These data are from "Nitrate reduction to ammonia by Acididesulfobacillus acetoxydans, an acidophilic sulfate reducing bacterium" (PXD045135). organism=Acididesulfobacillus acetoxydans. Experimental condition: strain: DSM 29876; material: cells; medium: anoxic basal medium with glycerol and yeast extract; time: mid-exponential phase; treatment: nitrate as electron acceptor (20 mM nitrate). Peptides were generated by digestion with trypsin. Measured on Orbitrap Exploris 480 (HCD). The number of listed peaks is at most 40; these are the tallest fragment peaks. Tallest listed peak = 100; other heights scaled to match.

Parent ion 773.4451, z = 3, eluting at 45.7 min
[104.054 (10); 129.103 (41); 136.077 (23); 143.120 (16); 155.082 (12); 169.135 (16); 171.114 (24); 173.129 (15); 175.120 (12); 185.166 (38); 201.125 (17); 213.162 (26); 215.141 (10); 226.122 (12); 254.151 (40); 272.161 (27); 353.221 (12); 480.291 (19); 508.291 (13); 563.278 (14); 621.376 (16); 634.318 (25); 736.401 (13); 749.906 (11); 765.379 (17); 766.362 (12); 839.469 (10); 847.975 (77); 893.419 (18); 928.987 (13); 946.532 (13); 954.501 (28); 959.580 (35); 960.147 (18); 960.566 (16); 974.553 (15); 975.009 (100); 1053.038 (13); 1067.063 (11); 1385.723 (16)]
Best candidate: VATVGPVPVLNGFIFAFGEQKK, 90%
Molecular formula: C111H172N26O28; Bonds covered: 8 of 21; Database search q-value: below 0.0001
Fragment matches: 129.103 y1-18, 143.120 a2, 171.114 b2, 254.151 b3-18, 272.161 b3, 353.221 b4-18, 736.401 y6, 749.906 y13^2, 839.469 y15-17^2, 847.975 y15^2, 954.501 y8, 974.553 y18^2, 1385.723 y12